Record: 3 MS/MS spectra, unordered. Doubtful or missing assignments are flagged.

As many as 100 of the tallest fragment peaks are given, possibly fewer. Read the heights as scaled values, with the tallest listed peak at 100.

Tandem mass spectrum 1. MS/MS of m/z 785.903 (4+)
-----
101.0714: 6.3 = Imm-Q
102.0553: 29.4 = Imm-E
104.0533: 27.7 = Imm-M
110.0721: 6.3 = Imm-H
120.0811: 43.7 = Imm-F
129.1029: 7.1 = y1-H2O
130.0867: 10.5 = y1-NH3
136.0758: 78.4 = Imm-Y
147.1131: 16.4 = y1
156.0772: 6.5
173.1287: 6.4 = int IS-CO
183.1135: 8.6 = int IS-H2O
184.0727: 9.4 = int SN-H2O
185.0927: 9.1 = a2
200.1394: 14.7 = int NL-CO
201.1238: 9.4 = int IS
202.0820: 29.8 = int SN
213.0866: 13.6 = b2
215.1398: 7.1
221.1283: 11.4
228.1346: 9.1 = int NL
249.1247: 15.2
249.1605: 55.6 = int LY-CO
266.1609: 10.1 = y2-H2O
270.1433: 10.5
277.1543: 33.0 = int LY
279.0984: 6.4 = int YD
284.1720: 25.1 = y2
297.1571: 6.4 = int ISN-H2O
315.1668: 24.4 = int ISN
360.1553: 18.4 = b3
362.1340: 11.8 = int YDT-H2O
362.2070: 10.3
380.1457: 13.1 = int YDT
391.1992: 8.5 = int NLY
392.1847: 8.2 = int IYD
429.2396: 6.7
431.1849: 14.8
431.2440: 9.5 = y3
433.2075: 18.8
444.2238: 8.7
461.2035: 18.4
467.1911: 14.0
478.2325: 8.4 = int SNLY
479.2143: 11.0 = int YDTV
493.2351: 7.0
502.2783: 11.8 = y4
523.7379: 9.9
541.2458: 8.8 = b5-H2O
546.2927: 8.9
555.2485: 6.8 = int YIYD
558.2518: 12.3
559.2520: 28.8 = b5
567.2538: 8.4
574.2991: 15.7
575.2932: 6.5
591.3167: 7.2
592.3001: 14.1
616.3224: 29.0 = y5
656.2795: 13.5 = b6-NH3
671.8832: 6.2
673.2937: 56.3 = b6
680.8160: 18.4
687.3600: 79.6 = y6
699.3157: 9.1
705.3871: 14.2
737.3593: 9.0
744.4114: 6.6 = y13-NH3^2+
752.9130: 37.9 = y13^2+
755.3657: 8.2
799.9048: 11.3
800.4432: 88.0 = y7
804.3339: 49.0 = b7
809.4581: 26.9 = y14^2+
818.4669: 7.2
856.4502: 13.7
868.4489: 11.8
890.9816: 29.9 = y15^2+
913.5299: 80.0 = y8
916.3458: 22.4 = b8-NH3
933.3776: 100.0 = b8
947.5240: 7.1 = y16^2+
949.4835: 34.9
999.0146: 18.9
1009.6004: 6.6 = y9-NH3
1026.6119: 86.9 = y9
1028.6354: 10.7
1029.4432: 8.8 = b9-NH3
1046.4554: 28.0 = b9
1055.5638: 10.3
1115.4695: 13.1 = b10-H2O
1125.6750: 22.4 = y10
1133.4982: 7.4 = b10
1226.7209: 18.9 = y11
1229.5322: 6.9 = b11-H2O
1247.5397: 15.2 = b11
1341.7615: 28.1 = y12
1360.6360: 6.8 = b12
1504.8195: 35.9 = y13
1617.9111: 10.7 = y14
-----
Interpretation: PDFAQNMEISNLYIYDTVLLLANAFHK
ID confidence: 50%
Alternative assignments: DPFAQNMEISNLYIYDTVLLLANAFHK, 20%

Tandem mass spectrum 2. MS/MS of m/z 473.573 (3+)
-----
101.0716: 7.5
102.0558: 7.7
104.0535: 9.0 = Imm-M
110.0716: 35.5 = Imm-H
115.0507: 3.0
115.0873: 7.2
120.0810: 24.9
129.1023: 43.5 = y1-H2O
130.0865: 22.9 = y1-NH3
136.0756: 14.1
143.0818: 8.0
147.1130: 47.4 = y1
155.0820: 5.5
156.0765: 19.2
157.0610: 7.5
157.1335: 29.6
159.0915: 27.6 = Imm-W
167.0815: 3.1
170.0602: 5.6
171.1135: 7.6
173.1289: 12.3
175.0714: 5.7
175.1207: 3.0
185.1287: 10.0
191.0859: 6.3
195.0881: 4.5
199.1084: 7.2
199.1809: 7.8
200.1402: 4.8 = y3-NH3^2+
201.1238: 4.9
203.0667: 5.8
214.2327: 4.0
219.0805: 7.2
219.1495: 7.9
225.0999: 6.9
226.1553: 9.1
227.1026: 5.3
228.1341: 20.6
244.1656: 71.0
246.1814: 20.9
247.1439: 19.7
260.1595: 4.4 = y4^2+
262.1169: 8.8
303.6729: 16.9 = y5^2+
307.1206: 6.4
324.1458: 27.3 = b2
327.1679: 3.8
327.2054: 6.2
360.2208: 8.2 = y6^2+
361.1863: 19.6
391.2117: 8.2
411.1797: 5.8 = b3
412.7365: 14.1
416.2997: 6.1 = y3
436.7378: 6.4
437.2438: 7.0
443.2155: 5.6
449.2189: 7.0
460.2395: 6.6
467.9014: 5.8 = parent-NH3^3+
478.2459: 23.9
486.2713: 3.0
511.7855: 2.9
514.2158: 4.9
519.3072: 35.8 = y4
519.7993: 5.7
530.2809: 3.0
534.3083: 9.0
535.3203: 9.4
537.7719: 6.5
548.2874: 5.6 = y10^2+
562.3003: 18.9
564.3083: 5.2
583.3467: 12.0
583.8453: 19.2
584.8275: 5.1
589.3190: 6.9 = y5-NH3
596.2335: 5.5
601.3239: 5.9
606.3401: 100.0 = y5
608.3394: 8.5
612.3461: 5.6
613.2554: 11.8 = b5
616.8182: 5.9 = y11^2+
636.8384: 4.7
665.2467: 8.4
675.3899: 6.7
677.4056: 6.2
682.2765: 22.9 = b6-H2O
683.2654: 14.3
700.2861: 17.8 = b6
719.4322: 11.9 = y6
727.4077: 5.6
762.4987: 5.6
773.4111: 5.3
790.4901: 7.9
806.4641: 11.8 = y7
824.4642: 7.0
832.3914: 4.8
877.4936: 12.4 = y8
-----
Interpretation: WHSMASLSCIRK
ID confidence: 99%
Elemental formula: C61H99N19O16S2
Backbone bonds with an ion: 10 of 11
Source protein: Glutamate receptor ionotropic, delta-2 (Grid2, Q61625)

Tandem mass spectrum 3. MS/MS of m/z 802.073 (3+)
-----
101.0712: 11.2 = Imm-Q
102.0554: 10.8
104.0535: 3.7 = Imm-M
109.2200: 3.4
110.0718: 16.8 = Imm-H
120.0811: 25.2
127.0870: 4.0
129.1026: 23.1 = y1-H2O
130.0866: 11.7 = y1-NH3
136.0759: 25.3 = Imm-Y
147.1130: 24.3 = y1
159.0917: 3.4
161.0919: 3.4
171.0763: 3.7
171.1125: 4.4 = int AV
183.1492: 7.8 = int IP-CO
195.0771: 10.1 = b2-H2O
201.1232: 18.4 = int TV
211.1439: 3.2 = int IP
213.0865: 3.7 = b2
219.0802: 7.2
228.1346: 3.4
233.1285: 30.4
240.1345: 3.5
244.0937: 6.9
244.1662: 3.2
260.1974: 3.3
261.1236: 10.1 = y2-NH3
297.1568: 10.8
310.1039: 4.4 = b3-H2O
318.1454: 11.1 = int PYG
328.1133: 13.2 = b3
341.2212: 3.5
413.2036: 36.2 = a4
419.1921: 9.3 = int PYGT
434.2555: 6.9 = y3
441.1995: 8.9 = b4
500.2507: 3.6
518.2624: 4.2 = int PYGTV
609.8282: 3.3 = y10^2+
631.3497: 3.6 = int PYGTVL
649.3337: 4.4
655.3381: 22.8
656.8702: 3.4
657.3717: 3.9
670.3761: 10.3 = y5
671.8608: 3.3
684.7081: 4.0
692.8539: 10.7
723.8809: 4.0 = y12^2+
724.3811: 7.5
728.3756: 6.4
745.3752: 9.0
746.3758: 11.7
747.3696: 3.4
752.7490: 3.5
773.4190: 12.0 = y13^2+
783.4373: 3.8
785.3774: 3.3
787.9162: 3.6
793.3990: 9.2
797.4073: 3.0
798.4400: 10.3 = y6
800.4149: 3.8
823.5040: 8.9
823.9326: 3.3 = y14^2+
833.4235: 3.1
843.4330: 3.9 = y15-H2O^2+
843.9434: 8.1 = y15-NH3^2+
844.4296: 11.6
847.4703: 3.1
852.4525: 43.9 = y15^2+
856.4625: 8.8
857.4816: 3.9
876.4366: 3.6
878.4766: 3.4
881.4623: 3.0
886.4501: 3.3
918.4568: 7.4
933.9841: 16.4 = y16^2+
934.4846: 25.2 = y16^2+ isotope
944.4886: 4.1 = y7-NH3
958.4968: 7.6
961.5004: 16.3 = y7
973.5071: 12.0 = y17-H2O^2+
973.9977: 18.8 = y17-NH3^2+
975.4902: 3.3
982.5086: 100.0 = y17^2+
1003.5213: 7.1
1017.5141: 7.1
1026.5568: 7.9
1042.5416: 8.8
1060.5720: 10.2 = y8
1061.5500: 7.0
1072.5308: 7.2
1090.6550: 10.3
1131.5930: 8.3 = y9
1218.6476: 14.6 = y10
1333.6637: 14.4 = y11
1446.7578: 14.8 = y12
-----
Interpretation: [-17.0265]-QTDIPYGTVLDSAVYQHVRMK
ID confidence: 99%
Elemental formula: C107H166N28O33S
Backbone bonds with an ion: 17 of 20
Source protein: Glutamate receptor ionotropic, delta-2 (Grid2, Q61625)

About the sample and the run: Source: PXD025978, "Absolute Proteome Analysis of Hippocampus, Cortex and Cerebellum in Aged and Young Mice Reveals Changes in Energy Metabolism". Biological source: Mus musculus. Recorded for this sample: strain: C57BL/10J; extract: SDS lysate, MED FASP LysC and trypsin digest. Proteolysis: trypsin. Fragmentation by HCD; spectra measured on Q Exactive HF.